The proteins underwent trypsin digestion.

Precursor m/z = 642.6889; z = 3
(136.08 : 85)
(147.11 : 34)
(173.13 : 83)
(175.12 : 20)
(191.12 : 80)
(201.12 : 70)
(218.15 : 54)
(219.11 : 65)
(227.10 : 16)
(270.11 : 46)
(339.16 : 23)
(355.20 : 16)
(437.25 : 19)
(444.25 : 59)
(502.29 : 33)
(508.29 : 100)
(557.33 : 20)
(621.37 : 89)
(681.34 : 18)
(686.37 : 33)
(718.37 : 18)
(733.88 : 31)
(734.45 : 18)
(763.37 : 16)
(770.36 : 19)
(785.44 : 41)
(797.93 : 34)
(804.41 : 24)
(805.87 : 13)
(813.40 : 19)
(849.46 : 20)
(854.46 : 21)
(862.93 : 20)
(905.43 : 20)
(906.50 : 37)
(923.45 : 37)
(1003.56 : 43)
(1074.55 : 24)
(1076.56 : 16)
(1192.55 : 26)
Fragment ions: 136.08 (imm Y), 191.12 (a2), 201.12 (y2-NH3), 219.11 (b2), 444.25 (y4), 218.15 (y2), 785.44 (y7), 147.11 (y1), 797.93 (y13(2+)), 686.37 (y6), 733.88 (y12(2+)), 854.46 (y14(2+)), 557.33 (y5), 1076.56 (y9), 227.10 (internal PE)
Hits:
1. AFLKFDKYQVELPEAK [90%]
Modifications: none | Chemical formula: C92H140N20O25 | Calculated monoisotopic mass: 1925.0299 Da | Error: +7.8 ppm | Explained intensity: 45% | Cleavages seen: 10 of 15 | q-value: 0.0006 | Order not fixed by the main ion series: A1-F2, F5-K7, Y8-Q9, P13-E14